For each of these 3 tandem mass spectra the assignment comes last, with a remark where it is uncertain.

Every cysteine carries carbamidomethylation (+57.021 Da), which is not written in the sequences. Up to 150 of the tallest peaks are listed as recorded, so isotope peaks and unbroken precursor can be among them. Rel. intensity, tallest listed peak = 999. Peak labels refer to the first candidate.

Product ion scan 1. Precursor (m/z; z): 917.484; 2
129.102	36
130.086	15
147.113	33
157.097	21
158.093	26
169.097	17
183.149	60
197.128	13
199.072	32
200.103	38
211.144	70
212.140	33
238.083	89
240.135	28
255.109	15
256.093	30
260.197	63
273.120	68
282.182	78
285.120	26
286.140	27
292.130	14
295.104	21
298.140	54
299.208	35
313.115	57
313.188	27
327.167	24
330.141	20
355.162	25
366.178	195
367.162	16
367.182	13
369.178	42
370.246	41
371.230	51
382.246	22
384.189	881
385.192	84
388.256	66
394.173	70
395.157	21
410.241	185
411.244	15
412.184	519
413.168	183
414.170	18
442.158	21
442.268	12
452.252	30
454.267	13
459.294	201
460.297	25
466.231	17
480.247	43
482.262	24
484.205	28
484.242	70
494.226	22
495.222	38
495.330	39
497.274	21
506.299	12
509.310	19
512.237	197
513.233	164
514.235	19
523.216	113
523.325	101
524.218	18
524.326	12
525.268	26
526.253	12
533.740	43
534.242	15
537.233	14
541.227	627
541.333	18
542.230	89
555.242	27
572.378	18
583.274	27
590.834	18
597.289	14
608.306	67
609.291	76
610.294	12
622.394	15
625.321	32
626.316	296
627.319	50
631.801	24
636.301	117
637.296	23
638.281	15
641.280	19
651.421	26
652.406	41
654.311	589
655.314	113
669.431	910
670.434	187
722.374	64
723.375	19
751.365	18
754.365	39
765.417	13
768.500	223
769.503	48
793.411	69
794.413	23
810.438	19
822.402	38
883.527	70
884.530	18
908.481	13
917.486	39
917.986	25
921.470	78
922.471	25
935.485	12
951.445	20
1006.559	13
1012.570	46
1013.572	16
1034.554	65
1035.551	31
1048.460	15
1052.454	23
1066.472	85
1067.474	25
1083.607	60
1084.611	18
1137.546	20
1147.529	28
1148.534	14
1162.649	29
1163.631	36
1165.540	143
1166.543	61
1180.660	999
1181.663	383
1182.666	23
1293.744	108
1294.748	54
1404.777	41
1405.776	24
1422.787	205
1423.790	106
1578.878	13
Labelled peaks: none
Putative IDs: none found

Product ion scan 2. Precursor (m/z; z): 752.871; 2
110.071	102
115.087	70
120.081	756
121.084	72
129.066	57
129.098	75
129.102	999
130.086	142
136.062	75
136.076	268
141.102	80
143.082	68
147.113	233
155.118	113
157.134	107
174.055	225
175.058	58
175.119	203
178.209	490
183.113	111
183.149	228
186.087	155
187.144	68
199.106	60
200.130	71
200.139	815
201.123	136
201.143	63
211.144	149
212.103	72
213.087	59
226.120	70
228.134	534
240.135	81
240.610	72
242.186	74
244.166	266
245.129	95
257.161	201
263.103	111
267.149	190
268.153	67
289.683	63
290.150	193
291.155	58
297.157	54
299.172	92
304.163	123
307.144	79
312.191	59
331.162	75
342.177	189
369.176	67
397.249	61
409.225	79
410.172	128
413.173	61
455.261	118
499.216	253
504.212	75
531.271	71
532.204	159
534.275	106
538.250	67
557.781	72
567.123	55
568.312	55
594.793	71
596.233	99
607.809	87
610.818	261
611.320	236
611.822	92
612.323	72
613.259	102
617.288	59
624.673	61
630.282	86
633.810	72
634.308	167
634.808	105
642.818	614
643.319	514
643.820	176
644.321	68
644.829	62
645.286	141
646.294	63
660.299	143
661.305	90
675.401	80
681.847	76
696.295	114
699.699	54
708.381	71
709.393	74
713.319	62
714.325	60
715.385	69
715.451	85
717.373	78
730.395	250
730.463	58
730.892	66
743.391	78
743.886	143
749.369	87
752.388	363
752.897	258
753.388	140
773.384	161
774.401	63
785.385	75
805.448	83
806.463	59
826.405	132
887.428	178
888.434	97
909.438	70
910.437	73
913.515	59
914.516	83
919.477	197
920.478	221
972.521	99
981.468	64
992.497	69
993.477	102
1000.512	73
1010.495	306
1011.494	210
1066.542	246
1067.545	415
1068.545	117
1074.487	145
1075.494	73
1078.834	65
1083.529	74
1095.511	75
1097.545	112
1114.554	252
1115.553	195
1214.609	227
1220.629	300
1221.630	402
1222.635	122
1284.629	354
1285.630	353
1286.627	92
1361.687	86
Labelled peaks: none
Putative IDs: no confident match

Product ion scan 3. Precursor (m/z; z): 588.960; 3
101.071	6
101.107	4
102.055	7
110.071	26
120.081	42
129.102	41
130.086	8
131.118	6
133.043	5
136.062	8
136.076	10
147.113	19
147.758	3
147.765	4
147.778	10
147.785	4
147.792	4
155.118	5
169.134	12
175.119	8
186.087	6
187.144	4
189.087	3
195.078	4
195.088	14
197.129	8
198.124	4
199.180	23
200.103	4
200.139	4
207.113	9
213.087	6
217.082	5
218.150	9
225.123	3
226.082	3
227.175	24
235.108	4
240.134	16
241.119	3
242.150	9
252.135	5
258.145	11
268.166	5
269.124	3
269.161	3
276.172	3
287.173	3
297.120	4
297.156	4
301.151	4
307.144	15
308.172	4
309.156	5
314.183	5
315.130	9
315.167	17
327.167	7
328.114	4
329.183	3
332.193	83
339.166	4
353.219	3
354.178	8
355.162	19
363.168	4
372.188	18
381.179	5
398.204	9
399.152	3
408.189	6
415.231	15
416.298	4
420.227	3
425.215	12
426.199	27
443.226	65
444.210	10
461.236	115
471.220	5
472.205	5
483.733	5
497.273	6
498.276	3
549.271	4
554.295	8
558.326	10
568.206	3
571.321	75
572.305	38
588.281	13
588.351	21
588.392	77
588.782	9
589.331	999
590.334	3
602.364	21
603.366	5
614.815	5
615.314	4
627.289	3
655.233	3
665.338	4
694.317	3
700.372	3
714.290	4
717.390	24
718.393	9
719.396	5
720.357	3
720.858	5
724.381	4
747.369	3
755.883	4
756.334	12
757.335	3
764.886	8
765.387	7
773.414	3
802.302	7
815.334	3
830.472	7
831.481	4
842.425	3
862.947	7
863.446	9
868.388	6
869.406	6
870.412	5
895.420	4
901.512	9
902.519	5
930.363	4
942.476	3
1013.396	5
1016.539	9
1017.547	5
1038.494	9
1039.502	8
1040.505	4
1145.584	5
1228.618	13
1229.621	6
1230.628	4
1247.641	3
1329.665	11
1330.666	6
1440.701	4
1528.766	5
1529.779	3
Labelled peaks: none
Putative IDs: no reliable match

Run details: Derived from Borreliella burgdorferi.